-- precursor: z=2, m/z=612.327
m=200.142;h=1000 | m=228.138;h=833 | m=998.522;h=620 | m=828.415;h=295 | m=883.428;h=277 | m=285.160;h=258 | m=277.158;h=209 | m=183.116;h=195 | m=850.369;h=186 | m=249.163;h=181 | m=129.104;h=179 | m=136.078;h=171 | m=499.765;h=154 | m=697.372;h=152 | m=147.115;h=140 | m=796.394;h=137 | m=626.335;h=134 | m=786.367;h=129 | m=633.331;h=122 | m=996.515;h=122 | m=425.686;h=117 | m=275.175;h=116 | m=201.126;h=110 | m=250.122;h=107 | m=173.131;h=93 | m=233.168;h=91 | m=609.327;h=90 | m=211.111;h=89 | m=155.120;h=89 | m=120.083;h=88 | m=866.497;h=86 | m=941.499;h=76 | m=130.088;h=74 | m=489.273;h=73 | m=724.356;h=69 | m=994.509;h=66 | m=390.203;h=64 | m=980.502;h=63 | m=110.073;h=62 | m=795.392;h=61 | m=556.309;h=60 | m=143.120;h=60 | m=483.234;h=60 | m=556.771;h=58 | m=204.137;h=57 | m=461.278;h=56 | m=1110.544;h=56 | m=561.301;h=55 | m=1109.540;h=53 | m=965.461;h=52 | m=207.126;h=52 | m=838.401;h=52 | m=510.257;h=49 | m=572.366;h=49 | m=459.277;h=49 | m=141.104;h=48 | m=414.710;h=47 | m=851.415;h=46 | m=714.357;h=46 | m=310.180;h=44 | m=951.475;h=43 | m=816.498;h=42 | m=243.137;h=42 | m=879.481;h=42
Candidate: LNISYGDSQVK
Estimated confidence: near certain
PTMs: none
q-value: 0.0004
Protein match: ATP-dependent RecD2 DNA helicase (recD2, A0AAW8RB25)
Protein's organism: Carnobacterium divergens
Annotation: 200.14 a2, 228.14 b2, 883.43 y8, 129.10 y1-H2O, 136.08 Y immonium, 147.12 y1, 796.39 y7, 633.33 y6, 996.52 y9, 211.11 b2-NH3, 130.09 y1-NH3, 461.28 y4

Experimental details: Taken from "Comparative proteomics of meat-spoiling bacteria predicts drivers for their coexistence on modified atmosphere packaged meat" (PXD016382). Experimental condition: material: bacterial cells; medium: meat simulation medium; time: exponential growth phase. Enzyme used for proteolysis: trypsin. Note that the data were acquired on Q Exactive HF-X with HCD fragmentation.